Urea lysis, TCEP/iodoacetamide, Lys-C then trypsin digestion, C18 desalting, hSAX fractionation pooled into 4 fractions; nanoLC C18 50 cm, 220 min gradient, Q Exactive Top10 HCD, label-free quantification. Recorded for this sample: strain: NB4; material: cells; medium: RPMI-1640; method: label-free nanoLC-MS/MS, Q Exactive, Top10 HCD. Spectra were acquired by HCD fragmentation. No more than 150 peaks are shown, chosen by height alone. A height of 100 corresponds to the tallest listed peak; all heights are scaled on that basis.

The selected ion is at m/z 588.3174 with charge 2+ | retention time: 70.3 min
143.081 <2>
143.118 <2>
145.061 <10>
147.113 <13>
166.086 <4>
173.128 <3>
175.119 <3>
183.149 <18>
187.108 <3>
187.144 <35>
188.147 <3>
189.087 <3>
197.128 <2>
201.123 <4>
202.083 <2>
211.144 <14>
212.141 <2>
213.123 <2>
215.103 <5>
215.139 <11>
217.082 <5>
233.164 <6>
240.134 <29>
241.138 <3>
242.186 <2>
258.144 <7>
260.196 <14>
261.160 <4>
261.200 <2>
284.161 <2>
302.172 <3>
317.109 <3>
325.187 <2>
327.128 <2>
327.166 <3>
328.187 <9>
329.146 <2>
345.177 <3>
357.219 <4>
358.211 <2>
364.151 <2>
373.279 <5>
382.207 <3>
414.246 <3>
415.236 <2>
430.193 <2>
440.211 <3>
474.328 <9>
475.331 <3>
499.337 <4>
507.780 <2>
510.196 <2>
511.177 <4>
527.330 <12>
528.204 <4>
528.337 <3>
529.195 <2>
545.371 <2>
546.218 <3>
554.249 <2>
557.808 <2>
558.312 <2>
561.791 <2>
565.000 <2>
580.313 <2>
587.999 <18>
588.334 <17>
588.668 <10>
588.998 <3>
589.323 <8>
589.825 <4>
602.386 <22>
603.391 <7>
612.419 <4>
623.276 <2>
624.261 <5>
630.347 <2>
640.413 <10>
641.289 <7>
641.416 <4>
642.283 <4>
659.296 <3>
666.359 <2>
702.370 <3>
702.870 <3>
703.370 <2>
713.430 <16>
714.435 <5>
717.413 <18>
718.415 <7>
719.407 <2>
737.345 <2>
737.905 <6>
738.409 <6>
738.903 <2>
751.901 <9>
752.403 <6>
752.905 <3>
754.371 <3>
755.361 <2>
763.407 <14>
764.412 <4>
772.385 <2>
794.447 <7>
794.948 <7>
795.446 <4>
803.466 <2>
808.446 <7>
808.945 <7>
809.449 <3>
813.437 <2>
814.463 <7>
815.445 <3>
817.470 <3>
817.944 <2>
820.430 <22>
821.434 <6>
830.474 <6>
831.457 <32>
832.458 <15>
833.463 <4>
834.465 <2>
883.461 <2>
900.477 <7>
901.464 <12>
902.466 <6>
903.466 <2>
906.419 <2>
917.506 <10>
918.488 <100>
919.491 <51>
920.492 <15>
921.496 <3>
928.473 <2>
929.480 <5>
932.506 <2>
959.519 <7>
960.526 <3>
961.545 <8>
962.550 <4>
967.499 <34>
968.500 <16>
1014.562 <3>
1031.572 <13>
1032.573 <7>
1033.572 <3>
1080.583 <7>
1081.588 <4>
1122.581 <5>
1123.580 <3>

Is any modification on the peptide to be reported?
Yes. To report: carbamylation on the N-terminus.

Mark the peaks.
mz,ion
147.11,y1
260.20,y2
373.28,y3
474.33,y4
602.39,y6
717.41,y7
831.46,y8
918.49,y9
1031.57,y10
145.06,b1
258.14,b2
345.18,b3
242.19,y2-H2O
900.48,y9-H2O
901.46,y9-NH3
507.78,y10-NH3(2+)
240.13,b2-H2O
327.17,b3-H2O
173.13,internal IS-CO
187.14,internal TI-CO
197.13,internal TI-H2O
201.12,internal IS
202.08,internal SN
215.14,internal TI
317.11,internal SND
430.19,internal ISND
188.15,internal TI-CO iso1
241.14,b2-H2O iso1
261.20,y2 iso1
475.33,y4 iso1
603.39,y6 iso1
718.42,y7 iso1
832.46,y8 iso1
833.46,y8 iso2
834.47,y8 iso3
902.47,y9-NH3 iso1
903.47,y9-NH3 iso2
919.49,y9 iso1
920.49,y9 iso2
921.50,y9 iso3
1032.57,y10 iso1
1033.57,y10 iso2

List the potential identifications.
* [+43.0058]-TISNDGATILK (99%)

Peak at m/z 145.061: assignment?
m/z 145.061 is assigned as b1, that is, the first residue (T), charge 1+.